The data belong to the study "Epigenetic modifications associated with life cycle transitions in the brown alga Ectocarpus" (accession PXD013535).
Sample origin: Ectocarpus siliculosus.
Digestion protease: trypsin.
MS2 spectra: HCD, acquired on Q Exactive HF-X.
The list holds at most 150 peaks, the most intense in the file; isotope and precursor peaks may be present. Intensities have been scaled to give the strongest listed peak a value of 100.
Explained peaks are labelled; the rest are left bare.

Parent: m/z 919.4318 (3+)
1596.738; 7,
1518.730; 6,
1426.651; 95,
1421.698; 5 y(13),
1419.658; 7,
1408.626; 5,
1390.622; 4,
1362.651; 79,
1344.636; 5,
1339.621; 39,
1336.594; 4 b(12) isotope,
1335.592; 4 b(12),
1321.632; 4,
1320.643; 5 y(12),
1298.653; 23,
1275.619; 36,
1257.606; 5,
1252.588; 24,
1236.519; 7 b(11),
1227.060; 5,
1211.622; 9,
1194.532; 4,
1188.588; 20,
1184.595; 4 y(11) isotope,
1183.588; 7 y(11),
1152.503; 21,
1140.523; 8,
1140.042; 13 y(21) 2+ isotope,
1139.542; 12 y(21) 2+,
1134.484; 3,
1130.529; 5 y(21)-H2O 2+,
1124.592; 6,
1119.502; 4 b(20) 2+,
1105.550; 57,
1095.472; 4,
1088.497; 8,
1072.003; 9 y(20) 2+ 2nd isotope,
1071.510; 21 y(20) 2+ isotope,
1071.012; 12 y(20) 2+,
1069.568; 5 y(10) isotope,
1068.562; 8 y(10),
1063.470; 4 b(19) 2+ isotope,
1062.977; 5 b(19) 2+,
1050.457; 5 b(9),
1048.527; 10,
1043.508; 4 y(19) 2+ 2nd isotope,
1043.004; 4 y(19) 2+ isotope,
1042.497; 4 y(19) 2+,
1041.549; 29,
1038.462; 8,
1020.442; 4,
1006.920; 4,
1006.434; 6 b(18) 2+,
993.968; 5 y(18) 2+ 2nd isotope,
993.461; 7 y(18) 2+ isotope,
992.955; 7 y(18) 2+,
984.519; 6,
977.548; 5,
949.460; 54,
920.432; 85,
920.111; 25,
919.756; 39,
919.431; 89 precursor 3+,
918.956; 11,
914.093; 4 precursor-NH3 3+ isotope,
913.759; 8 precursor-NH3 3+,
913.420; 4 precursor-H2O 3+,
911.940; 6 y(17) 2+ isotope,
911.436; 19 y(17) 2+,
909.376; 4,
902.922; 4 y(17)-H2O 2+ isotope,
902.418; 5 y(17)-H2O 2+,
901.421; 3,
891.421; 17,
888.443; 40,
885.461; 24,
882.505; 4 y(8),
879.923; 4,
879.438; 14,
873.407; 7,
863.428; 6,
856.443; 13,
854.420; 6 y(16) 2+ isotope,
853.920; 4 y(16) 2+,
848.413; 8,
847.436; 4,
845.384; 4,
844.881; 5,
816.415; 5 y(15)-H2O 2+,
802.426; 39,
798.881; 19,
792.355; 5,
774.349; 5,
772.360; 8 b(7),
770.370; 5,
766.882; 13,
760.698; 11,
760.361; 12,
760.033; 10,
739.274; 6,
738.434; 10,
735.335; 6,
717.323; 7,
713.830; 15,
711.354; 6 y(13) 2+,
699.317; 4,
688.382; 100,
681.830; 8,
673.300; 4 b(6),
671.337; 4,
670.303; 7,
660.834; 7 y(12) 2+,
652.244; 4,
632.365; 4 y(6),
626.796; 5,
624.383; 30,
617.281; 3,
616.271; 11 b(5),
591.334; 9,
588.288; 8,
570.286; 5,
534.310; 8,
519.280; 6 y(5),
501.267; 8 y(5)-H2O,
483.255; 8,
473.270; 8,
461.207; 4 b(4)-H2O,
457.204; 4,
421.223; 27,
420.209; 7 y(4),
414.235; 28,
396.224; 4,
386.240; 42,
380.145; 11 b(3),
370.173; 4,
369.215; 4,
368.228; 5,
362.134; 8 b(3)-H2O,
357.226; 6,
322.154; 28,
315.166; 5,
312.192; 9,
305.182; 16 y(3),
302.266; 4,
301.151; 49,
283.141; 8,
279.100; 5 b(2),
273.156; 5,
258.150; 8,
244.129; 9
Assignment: YDTVHGVYDGEVTHDGEHLIVDGTK
Conf.: 90%
Modified residues: none | Chemical formula: C120H178N32O43 | Calculated mass: 2755.2726 Da | Precursor mass error: +0.4 ppm | Backbone bonds with an ion: 19 of 24 | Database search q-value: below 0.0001 | Protein: glyceraldehyde-3-phosphate dehydrogenase (phosphorylating) (TPI/GAP, D7FP79) | Organism: Ectocarpus siliculosus